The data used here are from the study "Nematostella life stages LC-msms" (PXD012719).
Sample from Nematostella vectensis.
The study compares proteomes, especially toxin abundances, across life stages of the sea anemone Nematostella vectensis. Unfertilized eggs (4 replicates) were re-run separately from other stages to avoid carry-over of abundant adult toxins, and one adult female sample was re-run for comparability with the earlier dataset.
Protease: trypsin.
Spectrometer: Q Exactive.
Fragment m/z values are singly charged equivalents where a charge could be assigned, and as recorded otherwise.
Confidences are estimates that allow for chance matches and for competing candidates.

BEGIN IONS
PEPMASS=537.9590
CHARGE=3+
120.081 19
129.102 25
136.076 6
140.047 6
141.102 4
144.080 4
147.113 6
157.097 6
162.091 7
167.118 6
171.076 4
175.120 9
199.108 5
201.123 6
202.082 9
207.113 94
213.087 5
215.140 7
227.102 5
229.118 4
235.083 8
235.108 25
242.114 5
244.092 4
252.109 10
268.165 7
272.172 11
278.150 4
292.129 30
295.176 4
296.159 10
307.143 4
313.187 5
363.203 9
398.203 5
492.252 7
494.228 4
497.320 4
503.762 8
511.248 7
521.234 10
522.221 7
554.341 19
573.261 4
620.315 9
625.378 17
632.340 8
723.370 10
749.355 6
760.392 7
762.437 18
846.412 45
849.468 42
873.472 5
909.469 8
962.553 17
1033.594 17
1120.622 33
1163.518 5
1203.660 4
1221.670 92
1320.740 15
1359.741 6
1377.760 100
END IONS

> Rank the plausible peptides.
SFGVTSAISHAGPKPR (99%)

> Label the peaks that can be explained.
1377.76 [y14] | 207.11 [a2] | 1221.67 [y12] | 849.47 [y8] | 1120.62 [y11] | 292.13 [b3] | 235.11 [b2] | 129.10 [internal GV-CO] | 554.34 [y5] | 120.08 [imm. F] | 762.44 [y7] | 962.55 [y9] | 625.38 [y6] | 1033.59 [y10] | 1320.74 [y13] | 272.17 [y2] | 175.12 [y1] | 201.12 [internal VT] | 1359.74 [y14-H2O] | 157.10 [internal GV] | 1203.66 [y12-H2O] | 497.32 [y4]

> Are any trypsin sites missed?
Count: 0.

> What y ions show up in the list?
y1, y2, y4, y5, y6, y7, y8, y9, y10, y11, y12, y13 and y14.

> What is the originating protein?
Poly(A) polymerase (NEMVEDRAFT_v1g178614, A7RJ31), residues 15 to 30 (other genes whose proteins hold it: 1).

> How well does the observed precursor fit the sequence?
theoretical_mz=537.9582; error=+1.4 ppm.